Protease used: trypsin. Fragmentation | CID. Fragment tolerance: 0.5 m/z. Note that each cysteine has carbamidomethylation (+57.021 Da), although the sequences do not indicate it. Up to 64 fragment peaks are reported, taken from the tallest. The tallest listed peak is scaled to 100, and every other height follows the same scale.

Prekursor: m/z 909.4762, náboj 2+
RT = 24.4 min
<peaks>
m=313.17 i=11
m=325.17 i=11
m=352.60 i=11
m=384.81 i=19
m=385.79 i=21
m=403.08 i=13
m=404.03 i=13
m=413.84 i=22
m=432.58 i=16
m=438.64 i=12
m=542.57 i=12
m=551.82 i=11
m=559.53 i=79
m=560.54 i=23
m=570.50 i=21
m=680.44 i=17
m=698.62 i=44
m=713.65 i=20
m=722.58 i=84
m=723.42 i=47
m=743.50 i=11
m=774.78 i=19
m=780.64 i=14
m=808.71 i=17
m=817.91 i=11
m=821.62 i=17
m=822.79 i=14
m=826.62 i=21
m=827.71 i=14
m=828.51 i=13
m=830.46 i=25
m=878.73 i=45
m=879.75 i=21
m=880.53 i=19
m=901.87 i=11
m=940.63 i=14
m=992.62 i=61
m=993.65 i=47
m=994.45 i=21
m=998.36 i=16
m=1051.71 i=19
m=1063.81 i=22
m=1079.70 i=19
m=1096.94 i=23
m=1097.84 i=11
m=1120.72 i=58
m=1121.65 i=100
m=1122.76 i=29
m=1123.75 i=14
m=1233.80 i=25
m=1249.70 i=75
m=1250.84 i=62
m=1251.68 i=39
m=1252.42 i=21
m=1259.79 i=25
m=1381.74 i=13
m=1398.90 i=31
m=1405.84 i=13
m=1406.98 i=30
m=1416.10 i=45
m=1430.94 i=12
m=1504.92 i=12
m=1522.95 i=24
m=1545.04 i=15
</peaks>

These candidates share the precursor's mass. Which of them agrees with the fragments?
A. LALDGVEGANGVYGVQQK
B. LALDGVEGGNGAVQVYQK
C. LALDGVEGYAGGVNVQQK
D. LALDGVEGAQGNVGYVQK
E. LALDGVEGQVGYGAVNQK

Choose A, LALDGVEGANGVYGVQQK. Matched b and y ions stand at 17 for A, 8 for B, 9 for C, 9 for D and 9 for E.

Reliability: confident, 99%
Matched peaks: 542.57 (y5-NH3); 559.53 (y5); 560.54 (y5 iso1); 680.44 (b7-H2O); 698.62 (b7); 722.58 (y6); 723.42 (y6 iso1); 808.71 (b9-H2O or y16-H2O²⁺); 817.91 (y16²⁺); 821.62 (y7); 826.62 (b9); 878.73 (y8); 879.75 (y8 iso1); 940.63 (b10); 992.62 (y9); 993.65 (y9 iso1); 1063.81 (y10); 1079.70 (b12-NH3); 1096.94 (b12); 1097.84 (b12 iso1); 1120.72 (y11); 1249.70 (y12); 1250.84 (y12 iso1); 1259.79 (b13); 1398.90 (b15-NH3); 1405.84 (y14); 1416.10 (b15)